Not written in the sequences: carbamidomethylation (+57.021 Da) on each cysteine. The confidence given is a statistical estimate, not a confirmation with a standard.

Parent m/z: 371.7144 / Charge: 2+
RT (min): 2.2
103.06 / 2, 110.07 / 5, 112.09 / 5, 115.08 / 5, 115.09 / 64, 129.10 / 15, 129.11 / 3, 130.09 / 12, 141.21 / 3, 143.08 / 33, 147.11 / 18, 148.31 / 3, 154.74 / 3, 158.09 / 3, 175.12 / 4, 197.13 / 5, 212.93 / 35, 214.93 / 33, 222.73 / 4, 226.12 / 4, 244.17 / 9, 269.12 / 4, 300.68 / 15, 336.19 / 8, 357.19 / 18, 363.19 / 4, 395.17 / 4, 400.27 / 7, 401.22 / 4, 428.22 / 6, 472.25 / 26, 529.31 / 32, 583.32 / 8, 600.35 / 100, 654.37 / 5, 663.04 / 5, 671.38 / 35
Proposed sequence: AAAERPK
Estimated confidence: confident, 99%
Modified residues: none
Formula: C31H55N11O10
Monoisotopic mass: 741.4133 Da
Precursor mass error: +1.2 ppm
Intensity explained: 71%
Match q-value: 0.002
Neutral mass: 741.414 Da
Order not shown by the fragments: none
Marked peaks:
ion	m/z
y5	600.35
a2	115.09
y6	671.38
b2	143.08
y4	529.31
internal AER	357.19
y1	147.11
y1-H2O	129.10
y5++	300.68
y1-NH3	130.09
y2	244.17
y5-NH3	583.32
y6++	336.19
y3	400.27
internal AAER	428.22
imm. R-NH3	112.09
imm. R	129.11

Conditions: Digestion was done with trypsin. Note that the instrument was Orbitrap Fusion Lumos.